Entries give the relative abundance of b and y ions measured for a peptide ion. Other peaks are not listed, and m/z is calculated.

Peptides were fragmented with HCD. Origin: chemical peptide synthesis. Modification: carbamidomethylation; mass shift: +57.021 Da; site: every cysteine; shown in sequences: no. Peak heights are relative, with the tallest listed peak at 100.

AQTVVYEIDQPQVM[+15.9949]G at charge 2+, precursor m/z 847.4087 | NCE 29
200.103 18 b2
223.075 36 y2
301.151 13 b3
322.143 24 y3
400.219 13 b4
450.202 3 y4
499.287 11 b5
547.254 100 y5
662.351 6 b6
675.313 5 y6
791.393 8 b7
904.477 5 b8
1019.504 3 b9
1147.563 6 b10

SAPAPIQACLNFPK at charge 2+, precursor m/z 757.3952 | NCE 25
159.076 2 b2
244.166 5 y2
256.129 9 b3
327.166 8 b4
391.234 2 y3
505.277 1 y4
594.316 61 y10 2+
629.834 5 y11 2+
678.361 100 y12 2+
713.879 3 y13 2+
778.392 4 y6
849.429 7 y7
977.487 11 y8
1090.571 3 y9
1187.624 38 y10
1258.661 4 y11
1270.625 1 b12
1355.714 3 y12

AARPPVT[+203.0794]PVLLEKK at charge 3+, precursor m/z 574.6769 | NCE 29
147.113 47 y1
247.148 9 b5 2+
275.208 88 y2
299.183 99 b3
396.235 9 b4
404.250 27 y3
413.773 94 y7 2+
517.334 38 y4
592.357 73 b6
630.419 50 y5
729.487 17 y6
826.540 100 y7

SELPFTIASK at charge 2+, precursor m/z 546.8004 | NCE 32
147.113 5 y1
217.082 99 b2
234.145 4 y2
305.182 7 y3
330.166 9 b3
382.221 50 y7 2+
438.763 10 y8 2+
519.314 14 y5
666.382 13 y6
763.435 100 y7
876.519 17 y8

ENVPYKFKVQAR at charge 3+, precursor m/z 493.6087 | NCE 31
175.119 1 y1
237.145 1 y4 2+
244.093 23 b2
246.156 2 y2
343.161 3 b3
374.215 7 y3
374.727 1 y6 2+
438.774 10 y7 2+
473.283 11 y4
520.306 14 y8 2+
568.832 100 y9 2+
601.378 7 y5
618.367 13 y10 2+
675.388 7 y11 2+
748.446 13 y6
876.541 6 y7
1039.605 1 y8

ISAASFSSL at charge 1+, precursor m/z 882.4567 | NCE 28
132.102 5 y1
201.123 48 b2
219.134 55 y2
272.160 70 b3
306.166 76 y3
343.198 89 b4
430.230 68 b5
453.234 61 y4
540.266 80 y5
577.298 100 b6
611.304 42 y6
664.330 73 b7
682.341 33 y7
751.362 36 b8
769.373 20 y8